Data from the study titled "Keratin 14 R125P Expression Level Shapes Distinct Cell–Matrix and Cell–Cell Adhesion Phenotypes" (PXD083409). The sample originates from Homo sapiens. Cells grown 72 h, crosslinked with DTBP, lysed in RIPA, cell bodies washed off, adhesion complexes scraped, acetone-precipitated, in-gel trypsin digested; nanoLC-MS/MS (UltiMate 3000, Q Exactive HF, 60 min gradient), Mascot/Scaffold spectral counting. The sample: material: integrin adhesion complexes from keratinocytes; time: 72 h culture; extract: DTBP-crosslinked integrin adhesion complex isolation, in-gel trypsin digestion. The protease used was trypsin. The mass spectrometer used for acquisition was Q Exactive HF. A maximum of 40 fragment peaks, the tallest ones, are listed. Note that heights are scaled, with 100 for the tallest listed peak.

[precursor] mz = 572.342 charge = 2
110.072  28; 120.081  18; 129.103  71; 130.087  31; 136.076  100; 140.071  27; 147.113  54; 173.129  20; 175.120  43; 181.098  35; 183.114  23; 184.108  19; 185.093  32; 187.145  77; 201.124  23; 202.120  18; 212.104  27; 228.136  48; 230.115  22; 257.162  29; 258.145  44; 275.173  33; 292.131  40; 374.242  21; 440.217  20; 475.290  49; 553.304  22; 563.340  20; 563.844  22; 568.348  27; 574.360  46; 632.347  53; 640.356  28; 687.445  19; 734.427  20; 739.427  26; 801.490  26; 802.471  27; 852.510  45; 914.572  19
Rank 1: QTLNIVTVQK
How sure: near certain, 99%
Calculated monoisotopic mass: 1142.6659 Da | Intensity explained: 44% | Bonds covered: 8 of 9 | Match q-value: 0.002 | Protein match: Laminin subunit alpha-3 (LAMA3, Q16787) | Location: 2250-2259 | Taxon: Homo sapiens | Precursor neutral mass: 1142.669 Da
Assignments:
- y1-H2O, 129.103
- y1, 147.113
- y4, 475.290
- y5, 574.360
- y2-NH3, 258.145
- y2, 275.173
- y1-NH3, 130.087
- y2-H2O, 257.162
- b2-H2O, 212.104
- y7, 801.490
- precursor-H2O 2+ iso1, 563.844
- b5-NH3, 553.304
- b2, 230.115
- y3, 374.242
- precursor-H2O 2+, 563.340
- b4-NH3, 440.217
- y6, 687.445
- y8, 914.572
- a2, 202.120